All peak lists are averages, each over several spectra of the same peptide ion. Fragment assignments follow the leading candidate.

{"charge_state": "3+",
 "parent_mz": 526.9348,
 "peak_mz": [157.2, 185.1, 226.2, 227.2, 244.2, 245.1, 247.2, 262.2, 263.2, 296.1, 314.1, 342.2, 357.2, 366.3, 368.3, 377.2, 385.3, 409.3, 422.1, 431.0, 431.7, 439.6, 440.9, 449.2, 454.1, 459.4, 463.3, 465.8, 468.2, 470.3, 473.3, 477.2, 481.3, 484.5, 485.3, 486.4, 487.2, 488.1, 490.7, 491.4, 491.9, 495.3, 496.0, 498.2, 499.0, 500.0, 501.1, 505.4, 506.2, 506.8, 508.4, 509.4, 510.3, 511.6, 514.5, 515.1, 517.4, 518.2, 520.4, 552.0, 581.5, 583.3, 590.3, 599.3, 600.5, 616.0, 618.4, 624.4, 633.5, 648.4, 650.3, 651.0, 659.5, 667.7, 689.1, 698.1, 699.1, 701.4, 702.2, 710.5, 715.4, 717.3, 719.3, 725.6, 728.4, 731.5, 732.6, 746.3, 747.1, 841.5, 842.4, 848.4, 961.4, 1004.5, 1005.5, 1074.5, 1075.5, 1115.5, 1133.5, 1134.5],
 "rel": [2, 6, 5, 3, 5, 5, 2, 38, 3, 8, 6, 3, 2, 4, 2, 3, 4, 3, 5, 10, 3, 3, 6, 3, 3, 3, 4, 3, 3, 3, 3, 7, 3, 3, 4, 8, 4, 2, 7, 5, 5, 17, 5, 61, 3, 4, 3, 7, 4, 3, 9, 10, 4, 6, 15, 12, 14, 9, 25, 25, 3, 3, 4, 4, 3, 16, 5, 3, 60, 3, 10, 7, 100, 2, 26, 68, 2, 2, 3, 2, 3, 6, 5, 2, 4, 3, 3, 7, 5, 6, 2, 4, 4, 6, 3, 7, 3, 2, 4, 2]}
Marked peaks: y2 +DK at 262.2, y3 +D at 377.2, y4 +K at 505.4, y5 +I at 618.4, y6 +L at 731.5, y7(2+) +E at 431.0, y8(2+) +E at 495.3, y9(2+) +L at 552.0, y10(2+) +Y at 633.5, y11(2+) +E at 698.1, y12(3+) +P at 498.2, b2 +SP at 185.1, b3 +E at 314.1, b4 +Y at 477.2, b5 +L at 590.3, b6 +E at 719.3, b7 +E at 848.4, b8 +L at 961.4, b9 +I at 1074.5, b11(2+) +KD at 659.5, y8-H2O(2+) at 486.4, y11-H2O(2+) at 689.1, b11-H2O(2+) at 650.3, b9 isotope at 1075.5
Interpretation: SPEYLEELIKDDK
Confidence: near certain
Lower-ranked matches: none close
Modifications: none | Residues the ladder does not order: D12-K13

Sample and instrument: The sample was obtained from Schizosaccharomyces pombe. Fragmented using CID. Fragment masses are of low resolution, good to about 0.5 m/z.